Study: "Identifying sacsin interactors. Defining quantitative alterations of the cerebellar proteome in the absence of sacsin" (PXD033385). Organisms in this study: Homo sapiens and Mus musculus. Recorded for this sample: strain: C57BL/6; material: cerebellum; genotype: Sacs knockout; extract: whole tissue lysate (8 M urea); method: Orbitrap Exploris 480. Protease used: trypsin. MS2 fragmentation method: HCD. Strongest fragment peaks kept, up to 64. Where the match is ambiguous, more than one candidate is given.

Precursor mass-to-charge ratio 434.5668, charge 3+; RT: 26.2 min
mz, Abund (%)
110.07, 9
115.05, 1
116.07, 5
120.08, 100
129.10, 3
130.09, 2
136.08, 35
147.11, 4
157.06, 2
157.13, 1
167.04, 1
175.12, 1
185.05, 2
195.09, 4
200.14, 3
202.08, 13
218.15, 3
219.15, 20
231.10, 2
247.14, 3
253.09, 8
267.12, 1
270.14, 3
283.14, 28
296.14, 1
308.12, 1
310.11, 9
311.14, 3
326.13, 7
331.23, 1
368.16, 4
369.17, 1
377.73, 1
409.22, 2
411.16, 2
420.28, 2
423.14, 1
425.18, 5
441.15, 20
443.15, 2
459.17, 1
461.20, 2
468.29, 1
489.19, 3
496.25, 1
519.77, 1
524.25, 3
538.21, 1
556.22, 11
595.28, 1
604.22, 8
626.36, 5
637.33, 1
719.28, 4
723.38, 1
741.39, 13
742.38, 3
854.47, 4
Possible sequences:
* FVSNIDGTHIAK (confidence 98%)
Molecular formula: C58H92N16O18
Precursor error: +0.8 ppm
Matched intensity: 50%
Bonds covered: 8 of 11
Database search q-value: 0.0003
Neutral mass: 1300.679 Da
Order not fixed by the main ion series: F1-V2, S3-N4, G7-T8
Fragment ions:
immonium F: 120.08
a2: 219.15
int. SN: 202.08
y7: 741.39
immonium H: 110.07
y6: 626.36
y8: 854.47
y1: 147.11
y2: 218.15
b2: 247.14
y2-H2O: 200.14
y1-H2O: 129.10
int. DGTH: 411.16
y1-NH3: 130.09
int. GTHI: 409.22
y4: 468.29
int. GTH: 296.14
y7-H2O: 723.38
y3: 331.23
y10-NH3++: 519.77